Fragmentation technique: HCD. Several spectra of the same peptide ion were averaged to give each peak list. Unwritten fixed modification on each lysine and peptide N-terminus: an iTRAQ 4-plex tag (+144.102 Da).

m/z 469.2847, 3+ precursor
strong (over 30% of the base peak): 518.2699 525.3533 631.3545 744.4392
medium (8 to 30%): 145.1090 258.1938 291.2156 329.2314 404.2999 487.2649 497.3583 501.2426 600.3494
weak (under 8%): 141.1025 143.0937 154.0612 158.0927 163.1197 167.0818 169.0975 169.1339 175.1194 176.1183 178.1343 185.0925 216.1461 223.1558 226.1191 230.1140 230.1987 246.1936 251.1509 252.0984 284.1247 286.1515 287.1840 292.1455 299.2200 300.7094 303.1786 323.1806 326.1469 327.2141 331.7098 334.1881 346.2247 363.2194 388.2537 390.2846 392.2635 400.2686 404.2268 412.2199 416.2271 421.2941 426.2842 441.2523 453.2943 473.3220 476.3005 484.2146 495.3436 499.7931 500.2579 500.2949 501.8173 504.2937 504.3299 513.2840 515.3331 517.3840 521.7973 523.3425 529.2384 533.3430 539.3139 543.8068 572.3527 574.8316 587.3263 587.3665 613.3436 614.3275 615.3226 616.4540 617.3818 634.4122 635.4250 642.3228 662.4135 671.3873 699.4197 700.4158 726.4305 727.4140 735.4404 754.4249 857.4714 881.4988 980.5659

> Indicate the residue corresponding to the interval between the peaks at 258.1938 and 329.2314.
They sit 71.0376 apart, and that matches alanine (A) (residue mass 71.0371).

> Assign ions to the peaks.
y1 +R 175.1194
y2 +Q 303.1786
y3 +T 404.2268
y4 +N 518.2699
y5 +L 631.3545
y6 +L 744.4392
y7 +H 881.4988
y7^2 441.2523
y8 +V 980.5659
y9^2 +P 539.3139
y10^2 +A 574.8316
b1 +I 258.1938
b2 +A 329.2314
b3 +P 426.2842
b4 +V 525.3533
b5 +H 662.4135
b5^2 331.7098
b6^2 +L 388.2537
b8^2 +LN 501.8173
y1-NH3 158.0927
y2-NH3 286.1515
y4-H2O 500.2579
y4-NH3 501.2426
y5-H2O 613.3436
y5-NH3 614.3275
y6-H2O 726.4305
y6-NH3 727.4140
a1 230.1987
a4 497.3583
a5 634.4122
int. AP-CO 141.1025
int. AP 169.0975
int. HL-CO 223.1558
int. TQ 230.1140
int. HL 251.1509
int. PVH 334.1881
intact tag 145.1090
y5-NH3 M+1 615.3226
a5 M+1 635.4250

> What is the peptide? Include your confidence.
IAPVHLLNTQR
Confidence: 0.99